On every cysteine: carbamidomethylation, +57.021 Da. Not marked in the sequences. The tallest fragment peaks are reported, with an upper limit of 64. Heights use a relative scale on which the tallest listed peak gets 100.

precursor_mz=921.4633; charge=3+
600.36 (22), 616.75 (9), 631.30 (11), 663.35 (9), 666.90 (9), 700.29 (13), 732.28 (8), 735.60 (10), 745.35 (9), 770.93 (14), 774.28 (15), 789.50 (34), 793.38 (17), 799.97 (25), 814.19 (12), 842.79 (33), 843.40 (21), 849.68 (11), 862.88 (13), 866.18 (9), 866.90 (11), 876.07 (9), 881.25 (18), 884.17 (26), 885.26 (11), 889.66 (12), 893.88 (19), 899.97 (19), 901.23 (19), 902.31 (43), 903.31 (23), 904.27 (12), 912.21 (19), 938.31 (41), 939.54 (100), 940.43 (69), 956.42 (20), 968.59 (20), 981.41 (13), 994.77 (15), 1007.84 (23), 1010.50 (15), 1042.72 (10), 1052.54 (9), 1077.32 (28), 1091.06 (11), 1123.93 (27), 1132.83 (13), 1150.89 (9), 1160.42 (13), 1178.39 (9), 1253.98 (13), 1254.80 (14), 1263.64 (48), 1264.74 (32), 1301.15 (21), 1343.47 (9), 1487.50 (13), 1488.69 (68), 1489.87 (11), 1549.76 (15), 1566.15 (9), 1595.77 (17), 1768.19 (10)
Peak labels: 774.28 -> y7 | 793.38 -> y15^2+ | 843.40 -> y16^2+ | 899.97 -> y17^2+ | 956.42 -> y18^2+ | 938.31 -> b18^2+ | 1052.54 -> b20^2+
What it could be:
  IDTSETGFLITPEDLTAALDANPETK	60%

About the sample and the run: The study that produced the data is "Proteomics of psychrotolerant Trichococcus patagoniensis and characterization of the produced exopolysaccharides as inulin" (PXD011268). The specimen is from Trichococcus patagoniensis. Recorded for this sample: strain: DSM 18806T; material: cells; treatment: growth at 30 °C; extract: French press lysate, in-gel tryptic digest; fraction: gel slice c. Protease for the digest: trypsin. The fragmentation method was CID, and the measurements were made on LTQ Orbitrap. Low-resolution MS/MS; allow 0.5 m/z on fragment masses.